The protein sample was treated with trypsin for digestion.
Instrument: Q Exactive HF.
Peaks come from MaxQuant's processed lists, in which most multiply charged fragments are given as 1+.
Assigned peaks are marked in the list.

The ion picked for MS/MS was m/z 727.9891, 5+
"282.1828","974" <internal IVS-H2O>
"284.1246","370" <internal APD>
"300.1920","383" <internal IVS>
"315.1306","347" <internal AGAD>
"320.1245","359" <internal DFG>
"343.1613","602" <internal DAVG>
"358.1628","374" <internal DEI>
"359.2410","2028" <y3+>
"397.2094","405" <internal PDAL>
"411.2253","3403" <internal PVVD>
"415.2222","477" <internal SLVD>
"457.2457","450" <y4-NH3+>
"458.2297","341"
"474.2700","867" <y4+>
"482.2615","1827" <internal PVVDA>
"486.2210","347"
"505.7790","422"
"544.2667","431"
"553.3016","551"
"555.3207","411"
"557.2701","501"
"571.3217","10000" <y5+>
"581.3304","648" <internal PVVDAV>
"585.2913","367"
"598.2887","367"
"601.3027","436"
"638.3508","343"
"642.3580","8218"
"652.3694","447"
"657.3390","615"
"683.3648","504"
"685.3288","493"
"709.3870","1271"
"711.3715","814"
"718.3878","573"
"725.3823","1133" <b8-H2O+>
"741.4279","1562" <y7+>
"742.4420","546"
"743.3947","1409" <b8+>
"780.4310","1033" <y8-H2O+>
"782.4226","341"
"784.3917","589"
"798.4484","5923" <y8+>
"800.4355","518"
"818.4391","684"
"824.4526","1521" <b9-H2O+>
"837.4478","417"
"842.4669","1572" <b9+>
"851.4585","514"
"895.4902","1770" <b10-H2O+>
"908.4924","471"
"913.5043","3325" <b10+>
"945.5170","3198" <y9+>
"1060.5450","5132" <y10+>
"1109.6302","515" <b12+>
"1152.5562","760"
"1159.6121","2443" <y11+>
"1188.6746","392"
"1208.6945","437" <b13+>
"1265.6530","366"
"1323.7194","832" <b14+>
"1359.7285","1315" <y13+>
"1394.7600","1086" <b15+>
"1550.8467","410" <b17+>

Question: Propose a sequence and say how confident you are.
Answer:
* ALIGTADTVAPVVDAVGAAGADEIVSLVDFGVAPDALR | near certain

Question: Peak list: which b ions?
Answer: b8, b9, b10, b12, b13, b14, b15 and b17.